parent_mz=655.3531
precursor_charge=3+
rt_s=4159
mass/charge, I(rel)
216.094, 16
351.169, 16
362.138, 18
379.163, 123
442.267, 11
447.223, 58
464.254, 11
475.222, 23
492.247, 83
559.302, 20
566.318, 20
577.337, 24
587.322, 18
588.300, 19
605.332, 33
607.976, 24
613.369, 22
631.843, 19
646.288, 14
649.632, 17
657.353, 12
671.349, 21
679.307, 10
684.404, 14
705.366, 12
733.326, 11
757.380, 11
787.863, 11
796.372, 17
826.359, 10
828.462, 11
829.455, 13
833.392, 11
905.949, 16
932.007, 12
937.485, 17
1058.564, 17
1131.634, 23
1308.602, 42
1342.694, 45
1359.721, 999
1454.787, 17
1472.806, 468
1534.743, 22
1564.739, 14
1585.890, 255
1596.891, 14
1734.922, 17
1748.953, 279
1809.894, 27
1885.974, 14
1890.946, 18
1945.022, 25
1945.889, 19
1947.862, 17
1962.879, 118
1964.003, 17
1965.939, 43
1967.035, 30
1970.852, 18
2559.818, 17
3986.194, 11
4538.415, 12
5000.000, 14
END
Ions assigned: 828.462 is y7+, 1131.634 is y9+ +FR, 566.318 is y9++, 631.843 is y10++ +M, 1359.721 is y11+ +P, 1472.806 is y12+ +L, 1585.890 is y13+ +L, 1748.953 is y14+ +Y, 932.007 is y15++ +N, 216.094 is b2+ +TN, 379.163 is b3+ +Y, 492.247 is b4+ +L, 605.332 is b5+ +L, 1342.694 is y11-NH3+, 671.349 is y11-H2O++, 1454.787 is y12-H2O+, 362.138 is b3-NH3+, 475.222 is b4-NH3+, 587.322 is b5-H2O+, 588.300 is b5-NH3+, 351.169 is a3+
Ranking:
1. TNYLLPMFRPRATVER (confidence 99%)
Precursor error: -4.4 ppm
Matched intensity: 74%
Backbone bonds with an ion: 8 of 15
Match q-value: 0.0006
Residues whose order the peaks leave open: F8-R9, P10-R16

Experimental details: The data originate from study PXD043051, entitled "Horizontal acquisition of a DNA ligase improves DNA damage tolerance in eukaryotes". The sample analysed here came from Adineta vaga. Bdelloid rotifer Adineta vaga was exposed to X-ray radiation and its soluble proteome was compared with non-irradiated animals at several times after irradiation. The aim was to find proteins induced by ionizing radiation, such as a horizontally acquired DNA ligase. Soluble protein extraction by Dounce lysis, dialysis, FASP tryptic digestion, nanoUHPLC (C18 25 cm) on timsTOF Pro (Bruker) nanoLC-MS/MS. Sample conditions: material: whole animal soluble protein extract. The proteins had been digested by trypsin. The data come from timsTOF Pro.